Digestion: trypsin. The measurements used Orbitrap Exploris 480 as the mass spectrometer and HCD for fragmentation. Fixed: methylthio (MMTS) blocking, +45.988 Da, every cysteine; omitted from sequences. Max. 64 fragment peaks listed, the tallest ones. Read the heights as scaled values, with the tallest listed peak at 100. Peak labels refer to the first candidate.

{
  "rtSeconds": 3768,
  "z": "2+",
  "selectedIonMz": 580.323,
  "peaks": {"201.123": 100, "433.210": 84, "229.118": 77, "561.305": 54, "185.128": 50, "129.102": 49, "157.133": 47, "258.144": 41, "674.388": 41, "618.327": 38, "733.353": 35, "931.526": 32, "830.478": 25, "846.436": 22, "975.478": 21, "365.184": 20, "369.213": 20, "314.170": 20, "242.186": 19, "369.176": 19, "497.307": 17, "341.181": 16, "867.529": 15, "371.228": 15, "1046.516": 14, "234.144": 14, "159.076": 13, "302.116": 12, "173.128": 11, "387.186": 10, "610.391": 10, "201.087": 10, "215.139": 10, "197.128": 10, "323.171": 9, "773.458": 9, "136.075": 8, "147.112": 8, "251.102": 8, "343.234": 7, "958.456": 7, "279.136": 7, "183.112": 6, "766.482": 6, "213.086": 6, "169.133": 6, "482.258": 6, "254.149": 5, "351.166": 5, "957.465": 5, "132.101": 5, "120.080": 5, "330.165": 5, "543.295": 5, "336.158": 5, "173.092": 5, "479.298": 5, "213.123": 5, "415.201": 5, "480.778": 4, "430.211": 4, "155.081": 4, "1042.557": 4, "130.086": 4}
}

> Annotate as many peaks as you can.
132.101  y1 +L
279.136  y2 +M(+15.99)
336.158  y3 +G
433.210  y4 +P
561.305  y5 +K
674.388  y6 +I
773.458  y7 +V
830.478  y8 +G
931.526  y9 +T
229.118  b2 +VE
330.165  b3 +T
387.186  b4 +G
215.139  y2-CH4SO
369.213  y4-CH4SO
415.201  y4-H2O
497.307  y5-CH4SO
610.391  y6-CH4SO
766.482  y8-CH4SO
867.529  y9-CH4SO
1042.557  y10-H2O
369.176  b4-H2O
201.123  a2
155.081  internal PG
159.076  internal TG
242.186  internal IK
258.144  internal TGV
302.116  internal PGM(+15.99)
371.228  internal TGVI
430.211  internal KPGM(+15.99)

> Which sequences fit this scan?
VETGVIKPGM(+15.99)L, probability 98%